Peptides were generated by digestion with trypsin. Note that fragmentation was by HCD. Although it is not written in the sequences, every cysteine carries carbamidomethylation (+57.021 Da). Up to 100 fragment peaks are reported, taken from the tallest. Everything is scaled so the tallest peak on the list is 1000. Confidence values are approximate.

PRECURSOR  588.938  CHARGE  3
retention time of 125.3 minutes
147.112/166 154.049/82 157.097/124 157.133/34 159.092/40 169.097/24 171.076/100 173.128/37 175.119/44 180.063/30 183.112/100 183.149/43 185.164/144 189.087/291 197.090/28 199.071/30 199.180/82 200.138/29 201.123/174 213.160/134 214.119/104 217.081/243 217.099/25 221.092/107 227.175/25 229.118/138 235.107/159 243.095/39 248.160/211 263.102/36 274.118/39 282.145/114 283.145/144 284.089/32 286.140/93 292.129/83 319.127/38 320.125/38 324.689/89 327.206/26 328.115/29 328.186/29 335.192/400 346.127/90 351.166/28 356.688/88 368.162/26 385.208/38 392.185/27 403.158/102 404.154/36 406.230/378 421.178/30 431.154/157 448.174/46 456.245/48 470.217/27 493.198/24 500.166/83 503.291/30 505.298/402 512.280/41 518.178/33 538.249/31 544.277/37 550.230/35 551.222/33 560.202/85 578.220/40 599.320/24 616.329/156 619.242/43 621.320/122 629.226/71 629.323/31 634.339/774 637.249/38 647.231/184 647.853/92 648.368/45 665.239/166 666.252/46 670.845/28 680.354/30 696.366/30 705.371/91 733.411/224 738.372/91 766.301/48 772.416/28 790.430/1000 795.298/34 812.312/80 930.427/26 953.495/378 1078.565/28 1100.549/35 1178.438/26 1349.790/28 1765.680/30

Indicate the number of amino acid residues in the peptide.
Residue count: 16.

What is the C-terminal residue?
K, that is, lysine.

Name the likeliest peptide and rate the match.
1. SEEGN(deam)FFYGVEVASTK, 98%

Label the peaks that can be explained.
790.430 y8, 634.339 y6, 505.298 y5, 335.192 y3, 406.230 y4, 953.495 y9, 189.087 a2, 217.081 b2, 733.411 y7, 248.160 y2, 647.231 b6-18, 201.123 VE-28 internal, 665.239 b6, 147.112 y1, 235.107 N(deam)F-28 internal, 616.329 y6-18, 229.118 VE internal, 157.097 GV internal, 221.092 YG internal, 286.140 GVE internal, 346.127 b3, 500.166 b5-18, 812.312 b7, 159.092 y3-18(2+), 385.208 GVEV internal, 320.125 GN(deam)F internal, 637.249 a6, 263.102 N(deam)F internal, 1100.549 y10, 518.178 b5, 199.071 b2-18, 328.115 b3-18, 328.186 VEV internal, 772.416 y8-18, 368.162 FYG internal